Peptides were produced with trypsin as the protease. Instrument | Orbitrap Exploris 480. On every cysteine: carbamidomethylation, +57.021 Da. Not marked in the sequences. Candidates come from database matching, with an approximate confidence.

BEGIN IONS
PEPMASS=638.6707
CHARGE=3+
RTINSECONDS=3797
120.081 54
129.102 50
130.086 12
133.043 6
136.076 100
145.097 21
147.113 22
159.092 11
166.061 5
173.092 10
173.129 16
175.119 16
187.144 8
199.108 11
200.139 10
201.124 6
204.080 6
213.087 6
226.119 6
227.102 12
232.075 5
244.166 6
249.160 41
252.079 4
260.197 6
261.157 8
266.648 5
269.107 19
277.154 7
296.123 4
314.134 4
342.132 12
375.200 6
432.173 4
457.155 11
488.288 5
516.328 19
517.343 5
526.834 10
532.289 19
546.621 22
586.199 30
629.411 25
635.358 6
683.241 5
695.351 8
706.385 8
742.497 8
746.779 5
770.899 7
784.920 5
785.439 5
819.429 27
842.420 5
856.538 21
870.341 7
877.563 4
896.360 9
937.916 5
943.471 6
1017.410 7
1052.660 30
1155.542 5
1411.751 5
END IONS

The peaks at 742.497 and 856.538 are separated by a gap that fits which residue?
That is a gap of 114.041, so it matches asparagine (N) (residue mass 114.043).

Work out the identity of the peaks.
m/z 175.119: y1 +R
m/z 516.328: y4 +NVK
m/z 629.411: y5 +L
m/z 742.497: y6 +I
m/z 856.538: y7 +N
m/z 1052.660: y9 +PV
m/z 526.834: y9++
m/z 1411.751: y12 +DDE
m/z 706.385: y12++
m/z 770.899: y13++ +E
m/z 819.429: y14++ +P
m/z 546.621: y14+++
m/z 277.154: b2 +LY
m/z 249.160: a2
m/z 342.132: PED internal
m/z 457.155: PEDD internal
m/z 586.199: PEDDE internal
m/z 136.076: immonium Y

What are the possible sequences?
#1 LYPEDDEPVNILNVKR - 0.99